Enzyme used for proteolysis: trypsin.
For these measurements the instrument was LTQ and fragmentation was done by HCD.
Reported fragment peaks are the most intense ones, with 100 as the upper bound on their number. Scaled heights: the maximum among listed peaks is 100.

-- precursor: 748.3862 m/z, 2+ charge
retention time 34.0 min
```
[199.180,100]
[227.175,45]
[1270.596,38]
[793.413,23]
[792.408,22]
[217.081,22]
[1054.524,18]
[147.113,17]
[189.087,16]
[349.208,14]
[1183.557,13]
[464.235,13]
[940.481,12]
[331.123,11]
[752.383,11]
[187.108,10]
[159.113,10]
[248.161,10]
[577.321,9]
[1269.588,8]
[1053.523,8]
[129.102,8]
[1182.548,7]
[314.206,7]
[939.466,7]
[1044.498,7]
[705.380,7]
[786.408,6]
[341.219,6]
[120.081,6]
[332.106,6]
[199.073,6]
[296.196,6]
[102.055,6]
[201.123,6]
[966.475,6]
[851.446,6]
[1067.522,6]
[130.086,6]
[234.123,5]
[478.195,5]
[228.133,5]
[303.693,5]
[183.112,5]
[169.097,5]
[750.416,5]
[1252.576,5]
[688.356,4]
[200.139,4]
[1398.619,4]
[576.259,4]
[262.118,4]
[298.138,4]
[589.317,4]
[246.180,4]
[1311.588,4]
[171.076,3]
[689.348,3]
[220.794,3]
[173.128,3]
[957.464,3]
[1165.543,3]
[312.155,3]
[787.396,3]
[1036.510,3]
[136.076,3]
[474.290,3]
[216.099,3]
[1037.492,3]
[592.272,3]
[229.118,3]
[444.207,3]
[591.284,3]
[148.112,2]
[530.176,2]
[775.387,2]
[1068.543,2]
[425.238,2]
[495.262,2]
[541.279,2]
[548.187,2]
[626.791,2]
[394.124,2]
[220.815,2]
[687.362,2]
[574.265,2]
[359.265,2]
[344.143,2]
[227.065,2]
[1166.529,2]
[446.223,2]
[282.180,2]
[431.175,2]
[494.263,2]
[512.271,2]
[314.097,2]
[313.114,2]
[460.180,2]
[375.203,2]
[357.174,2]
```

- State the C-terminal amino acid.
  That is lysine (K).

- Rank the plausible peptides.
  {"LLSENFSQLDTTK": "99%"}

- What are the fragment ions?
  102.055 imm(E), 120.081 imm(F), 129.102 y1-H2O, 130.086 y1-NH3, 147.113 y1, 173.128 int(LS-CO), 183.112 int(LS-H2O), 189.087 int(SE-CO), 199.073 int(SE-H2O), 199.180 a2, 201.123 int(LS), 216.099 int(SQ), 217.081 int(SE), 227.175 b2, 229.118 int(LD), 234.123 int(NF-CO), 248.161 y2, 262.118 int(NF), 296.196 b3-H2O, 313.114 int(SEN-H2O), 314.206 b3, 331.123 int(SEN), 349.208 y3, 357.174 int(QLD), 425.238 b4-H2O, 444.207 int(LSEN), 446.223 y4-H2O, 464.235 y4, 478.195 int(SENF), 577.321 y5, 626.791 y11-NH3²⁺, 687.362 y6-H2O, 688.356 y6-NH3, 705.380 y6, 775.387 y7-NH3, 792.408 y7, 939.466 y8, 1036.510 y9-NH3, 1053.523 y9, 1165.543 y10-NH3, 1182.548 y10, 1252.576 y11-NH3, 1269.588 y11

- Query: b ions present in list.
  b2 and b3.

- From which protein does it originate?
  S-formylglutathione hydrolase (SFGH, Q8LAS8), residues 133 to 145 (shared; other genes: 1).